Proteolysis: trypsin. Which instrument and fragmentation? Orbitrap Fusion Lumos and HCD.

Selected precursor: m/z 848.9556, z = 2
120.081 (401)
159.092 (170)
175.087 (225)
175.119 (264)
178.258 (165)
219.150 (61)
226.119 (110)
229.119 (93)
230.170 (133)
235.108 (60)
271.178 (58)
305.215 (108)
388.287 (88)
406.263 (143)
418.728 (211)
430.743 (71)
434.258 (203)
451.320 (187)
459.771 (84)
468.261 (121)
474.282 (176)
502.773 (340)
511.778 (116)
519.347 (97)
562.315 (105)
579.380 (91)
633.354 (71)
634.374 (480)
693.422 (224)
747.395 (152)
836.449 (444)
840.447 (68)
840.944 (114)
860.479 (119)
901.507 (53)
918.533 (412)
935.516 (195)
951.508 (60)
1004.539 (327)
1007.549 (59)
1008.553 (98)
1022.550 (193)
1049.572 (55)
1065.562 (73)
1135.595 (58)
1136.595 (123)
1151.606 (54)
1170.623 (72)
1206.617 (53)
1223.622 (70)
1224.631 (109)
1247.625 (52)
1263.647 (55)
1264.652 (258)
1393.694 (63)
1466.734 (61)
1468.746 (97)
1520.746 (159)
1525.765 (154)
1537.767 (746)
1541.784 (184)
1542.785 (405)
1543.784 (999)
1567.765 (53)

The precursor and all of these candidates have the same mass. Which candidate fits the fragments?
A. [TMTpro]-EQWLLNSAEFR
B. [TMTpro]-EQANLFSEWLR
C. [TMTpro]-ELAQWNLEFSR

B = [TMTpro]-EQANLFSEWLR. b and y ions matched to peaks: 5 for A, 11 for B and 3 for C.

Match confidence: firm
Fragment assignments: 120.081 -> F immonium | 159.092 -> W immonium | 175.119 -> y1 | 271.178 -> y2-NH3 | 305.215 -> tag ion | 406.263 -> a1 | 434.258 -> b1 | 474.282 -> y3 | 562.315 -> b2 | 633.354 -> b3 | 747.395 -> b4 | 840.447 -> prec-NH3^2 | 840.944 -> prec-NH3^2 iso1 | 860.479 -> b5 | 1007.549 -> b6 | 1135.595 -> y9 | 1223.622 -> b8 | 1263.647 -> y10